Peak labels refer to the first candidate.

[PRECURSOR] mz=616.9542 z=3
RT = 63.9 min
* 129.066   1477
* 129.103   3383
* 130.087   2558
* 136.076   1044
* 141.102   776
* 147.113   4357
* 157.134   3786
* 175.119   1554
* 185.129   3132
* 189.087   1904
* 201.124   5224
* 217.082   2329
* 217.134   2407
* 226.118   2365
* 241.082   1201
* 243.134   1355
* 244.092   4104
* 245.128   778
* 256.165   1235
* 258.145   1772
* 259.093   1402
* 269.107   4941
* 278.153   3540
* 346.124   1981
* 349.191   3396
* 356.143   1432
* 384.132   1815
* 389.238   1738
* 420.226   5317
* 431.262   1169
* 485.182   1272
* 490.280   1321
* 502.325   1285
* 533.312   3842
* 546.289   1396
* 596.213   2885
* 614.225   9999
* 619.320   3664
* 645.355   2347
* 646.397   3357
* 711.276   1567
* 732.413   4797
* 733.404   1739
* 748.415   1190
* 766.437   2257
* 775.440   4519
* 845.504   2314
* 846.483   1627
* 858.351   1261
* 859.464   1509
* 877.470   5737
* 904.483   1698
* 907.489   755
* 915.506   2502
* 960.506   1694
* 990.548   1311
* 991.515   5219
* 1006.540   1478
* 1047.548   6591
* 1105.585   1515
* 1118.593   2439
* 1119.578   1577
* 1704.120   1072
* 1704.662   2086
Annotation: 147.113 y1 +K, 278.153 y2 +M, 349.191 y3 +A, 420.226 y4 +A, 533.312 y5 +L, 646.397 y6 +L, 775.440 y7 +E, 904.483 y8 +E, 991.515 y9 +S, 269.107 b2 +MH, 384.132 b3 +D, 485.182 b4 +T, 614.225 b5 +E, 711.276 b6 +P, 356.143 b6^2, 858.351 b7 +F, 129.103 y1-18, 130.087 y1-17, 596.213 b5-18, 256.165 internal LAA, 346.124 internal DTE
Candidate: MHDTEPFSEELLAAMK (prob. 0.99)
Theoretical neutral mass: 1847.8434 Da; Explained intensity: 43%; From protein: G protein alpha o subunit (Galphao, P16378); Order not shown by the fragments: M1-H2

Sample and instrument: The sample was sourced from Drosophila melanogaster. The study examines how the CELF family RNA-binding protein Bruno 1 (Bru1) controls myofibril assembly, growth and maturation and a developmental splicing transition in Drosophila indirect flight muscle. Whole-proteome label-free mass spectrometry compared control (w1118) and bru1 mutant (bru1M2) flight muscle at 72 h after puparium formation and in 1-day adults, with 4 biological replicates per genotype, alongside mRNA-Seq. Sample conditions: material: flight muscle. Digestion was done with trypsin. Fragment spectra were generated by HCD and measured on Q Exactive HF.